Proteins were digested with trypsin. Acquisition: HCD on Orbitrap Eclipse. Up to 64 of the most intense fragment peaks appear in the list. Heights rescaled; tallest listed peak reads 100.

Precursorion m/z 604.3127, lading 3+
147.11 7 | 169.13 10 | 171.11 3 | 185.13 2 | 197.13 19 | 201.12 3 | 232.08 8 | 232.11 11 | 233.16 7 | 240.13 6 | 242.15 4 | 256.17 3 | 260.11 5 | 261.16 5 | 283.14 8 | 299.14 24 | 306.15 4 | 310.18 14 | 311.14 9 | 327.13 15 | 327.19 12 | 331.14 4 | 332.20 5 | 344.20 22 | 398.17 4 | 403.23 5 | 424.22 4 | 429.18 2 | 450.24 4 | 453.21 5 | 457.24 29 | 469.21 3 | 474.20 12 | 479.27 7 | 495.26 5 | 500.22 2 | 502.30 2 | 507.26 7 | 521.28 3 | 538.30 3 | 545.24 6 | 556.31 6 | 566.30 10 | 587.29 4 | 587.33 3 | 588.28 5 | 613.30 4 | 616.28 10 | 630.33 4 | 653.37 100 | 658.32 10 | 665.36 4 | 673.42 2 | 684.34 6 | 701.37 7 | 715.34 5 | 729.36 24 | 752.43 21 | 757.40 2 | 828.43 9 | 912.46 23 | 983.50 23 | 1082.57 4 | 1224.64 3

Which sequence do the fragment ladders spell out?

From precursor m/z 604.3127 and charge 3+, the neutral mass comes to 1809.916 Da.

Series: y; read from: C-terminus; start: water plus a proton (19.018):
y1 147.11: +128.09 = K
y2 310.18: +163.07 = Y
y3 457.24: +147.06 = F
y4 556.31: +99.07 = V
y5 653.37: +97.06 = P
y6 752.43: +99.06 = V
y7 912.46: +160.03 = C(+57.02)
y8 983.50: +71.04 = A
y9 1082.57: +99.07 = V
y11 1224.64: +142.07 = maybe A + A
What remains between the final y ion and the whole peptide (MH+)? 586.28 = an unread stretch

b ladder as read from the N-terminus, with a proton (1.007) as the base:
b2 327.13: +326.12 = maybe Y + Y
b3 474.20: +147.07 = F
b4 587.29: +113.09 = L/I
b5 658.32: +71.03 = A
b6 729.36: +71.04 = A
b7 828.43: +99.07 = V

Sequence with mass gaps: <gap 326.12>FLAAVAC(cam)VPVFYK. Mass does not tell L from I, so L stands for either.

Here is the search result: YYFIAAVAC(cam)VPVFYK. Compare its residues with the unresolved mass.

326.12 Da is YY, whose residues add up to 326.127.
Calculated mass 1809.916 Da; observed 1809.916 Da.

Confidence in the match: almost certain
Labelled peaks: 147.11 y1, 169.13 internal VP-CO, 171.11 internal AV, 185.13 internal IA, 197.13 internal VP, 232.08 internal AC(cam), 232.11 internal C(cam)V-CO, 233.16 internal FI-CO, 242.15 internal AAV, 256.17 internal IAA, 260.11 internal C(cam)V, 261.16 internal FI, 283.14 internal YF-CO, 299.14 a2, 310.18 y2, 311.14 internal YF, 327.13 b2, 327.19 y5²⁺, 331.14 internal VAC(cam), 332.20 internal FIA, 344.20 internal PVF, 403.23 internal FIAA, 424.22 internal YFI, 457.24 y3, 474.20 b3, 495.26 internal YFIA, 507.26 internal PVFY, 538.30 y4-H2O, 556.31 y4, 587.29 b4, 630.33 a5, 653.37 y5, 658.32 b5, 701.37 a6, 729.36 b6, 752.43 y6, 828.43 b7, 912.46 y7, 983.50 y8, 1082.57 y9, 1224.64 y11